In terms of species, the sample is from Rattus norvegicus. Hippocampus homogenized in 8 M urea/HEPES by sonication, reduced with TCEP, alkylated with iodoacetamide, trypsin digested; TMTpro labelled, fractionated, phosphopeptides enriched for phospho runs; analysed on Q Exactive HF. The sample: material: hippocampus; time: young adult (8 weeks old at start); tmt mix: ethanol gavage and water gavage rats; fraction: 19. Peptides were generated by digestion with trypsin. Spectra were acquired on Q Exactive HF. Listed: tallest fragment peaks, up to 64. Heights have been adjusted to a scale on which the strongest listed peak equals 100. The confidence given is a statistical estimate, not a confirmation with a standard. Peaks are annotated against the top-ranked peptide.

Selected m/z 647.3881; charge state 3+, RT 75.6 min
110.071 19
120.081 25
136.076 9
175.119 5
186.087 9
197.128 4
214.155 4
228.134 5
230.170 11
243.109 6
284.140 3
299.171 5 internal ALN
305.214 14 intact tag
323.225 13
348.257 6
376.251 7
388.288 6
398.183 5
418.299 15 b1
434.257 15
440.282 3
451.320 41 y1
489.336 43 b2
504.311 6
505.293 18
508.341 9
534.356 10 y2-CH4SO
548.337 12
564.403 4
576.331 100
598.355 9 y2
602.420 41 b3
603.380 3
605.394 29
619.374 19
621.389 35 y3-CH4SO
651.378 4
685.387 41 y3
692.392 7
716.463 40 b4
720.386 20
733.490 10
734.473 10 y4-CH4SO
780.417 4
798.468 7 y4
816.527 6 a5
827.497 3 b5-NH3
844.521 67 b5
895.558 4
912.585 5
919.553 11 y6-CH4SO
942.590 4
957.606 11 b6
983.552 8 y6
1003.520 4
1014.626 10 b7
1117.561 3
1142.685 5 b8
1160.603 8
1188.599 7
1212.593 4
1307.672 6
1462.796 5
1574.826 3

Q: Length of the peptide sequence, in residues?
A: 12 residues.

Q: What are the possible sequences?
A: [+304.2071]-LALNQIGQISM[+15.9949]K[+304.2071]
Est. probability: 0.99
Runners-up: none found

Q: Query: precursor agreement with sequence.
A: The error is +0.2 ppm relative to the theoretical m/z of 647.3880.

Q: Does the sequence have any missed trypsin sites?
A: Count: 0.